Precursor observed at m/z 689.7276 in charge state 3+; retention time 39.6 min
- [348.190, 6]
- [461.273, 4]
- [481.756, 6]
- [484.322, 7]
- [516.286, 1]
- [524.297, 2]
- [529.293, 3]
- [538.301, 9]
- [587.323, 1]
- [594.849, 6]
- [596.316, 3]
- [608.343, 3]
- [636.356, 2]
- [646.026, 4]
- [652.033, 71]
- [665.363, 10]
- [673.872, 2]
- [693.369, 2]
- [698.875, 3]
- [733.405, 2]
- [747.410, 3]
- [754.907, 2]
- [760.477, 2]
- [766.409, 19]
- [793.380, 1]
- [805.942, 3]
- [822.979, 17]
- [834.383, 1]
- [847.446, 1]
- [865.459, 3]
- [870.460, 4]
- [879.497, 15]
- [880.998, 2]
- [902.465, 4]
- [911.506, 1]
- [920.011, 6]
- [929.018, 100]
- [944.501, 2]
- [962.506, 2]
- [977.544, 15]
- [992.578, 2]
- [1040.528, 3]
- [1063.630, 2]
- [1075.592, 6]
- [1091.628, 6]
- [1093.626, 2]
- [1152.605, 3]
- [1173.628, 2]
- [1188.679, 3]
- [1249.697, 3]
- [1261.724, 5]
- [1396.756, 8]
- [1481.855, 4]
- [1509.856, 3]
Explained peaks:
* 348.19 = y4
* 461.27 = y5
* 608.34 = y6
* 665.36 = y7
* 766.41 = y8
* 879.50 = y9
* 992.58 = y10
* 1093.63 = y11
* 1261.72 = y13
* 822.98 = y16^2+
* 929.02 = y18^2+
* 977.54 = y19^2+
* 652.03 = y19^3+
* 693.37 = b6
* 1075.59 = b10
* 538.30 = b10^2+
* 1188.68 = b11
* 594.85 = b11^2+
* 920.01 = y18-H2O^2+
* 529.29 = b10-H2O^2+
* 596.32 = int(PDNRI)
Top candidate: IPPDNRIPATIITGFLGSGK
Confidence in the match: 99%
Molecular formula: C94H155N25O27
Mass error: +4.1 ppm
Share of listed intensity explained: 76%

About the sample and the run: Sample organism: Arabidopsis thaliana. Sample conditions: material: rosette leaf, StrepTactin affinity eluate. Enzyme used for proteolysis: trypsin. Measurements were performed with Q Exactive as the instrument.